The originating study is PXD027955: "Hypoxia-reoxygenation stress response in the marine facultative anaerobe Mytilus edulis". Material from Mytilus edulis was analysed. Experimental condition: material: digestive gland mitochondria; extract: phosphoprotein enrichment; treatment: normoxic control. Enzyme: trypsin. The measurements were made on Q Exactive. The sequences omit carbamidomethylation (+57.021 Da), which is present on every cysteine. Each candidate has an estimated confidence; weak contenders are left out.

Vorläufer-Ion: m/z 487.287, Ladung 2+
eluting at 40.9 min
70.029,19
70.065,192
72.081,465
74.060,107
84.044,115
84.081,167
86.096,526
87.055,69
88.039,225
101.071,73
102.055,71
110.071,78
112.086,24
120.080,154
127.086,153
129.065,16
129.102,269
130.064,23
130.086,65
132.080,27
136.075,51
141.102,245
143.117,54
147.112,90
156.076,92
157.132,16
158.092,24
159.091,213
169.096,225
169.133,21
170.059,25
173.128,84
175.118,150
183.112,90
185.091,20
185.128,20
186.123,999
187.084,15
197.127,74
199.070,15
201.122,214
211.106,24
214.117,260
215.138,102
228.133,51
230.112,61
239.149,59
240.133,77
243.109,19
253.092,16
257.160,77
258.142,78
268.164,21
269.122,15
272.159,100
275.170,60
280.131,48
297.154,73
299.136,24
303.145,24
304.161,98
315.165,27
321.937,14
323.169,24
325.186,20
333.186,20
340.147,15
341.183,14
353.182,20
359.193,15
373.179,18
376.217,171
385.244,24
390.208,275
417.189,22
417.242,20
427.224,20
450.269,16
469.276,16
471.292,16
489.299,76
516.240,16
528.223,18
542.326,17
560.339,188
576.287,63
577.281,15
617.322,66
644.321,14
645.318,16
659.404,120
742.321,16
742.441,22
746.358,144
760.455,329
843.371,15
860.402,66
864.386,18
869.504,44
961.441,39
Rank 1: NVTVALTQK - very strong, 99%
PTMs: none | Matched intensity: 59% | Cleavages seen: 7 of 8 | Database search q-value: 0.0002 | Measured neutral mass: 972.559 Da
Assigned peaks:
72.08  immonium V
74.06  immonium T
84.04  immonium Q-NH3
84.08  immonium K-NH3
86.10  immonium L/I
87.06  a1
101.07  immonium Q
129.10  y1-H2O
130.09  y1-NH3
147.11  y1
157.13  int(AL-CO)
173.13  int(VT-CO)
183.11  int(VT-H2O)
185.13  int(AL)
186.12  a2
197.13  int(LT-H2O)
201.12  int(VT)
214.12  b2
215.14  int(LT)
230.11  int(TQ)
257.16  y2-H2O
258.14  y2-NH3
272.16  y5-NH3 2+
275.17  y2
297.15  b3-H2O
315.17  b3
359.19  y3-NH3
376.22  y3
385.24  int(TVAL)
471.29  y4-H2O
489.30  y4
542.33  y5-H2O
560.34  y5
659.40  y6
742.44  y7-H2O
760.46  y7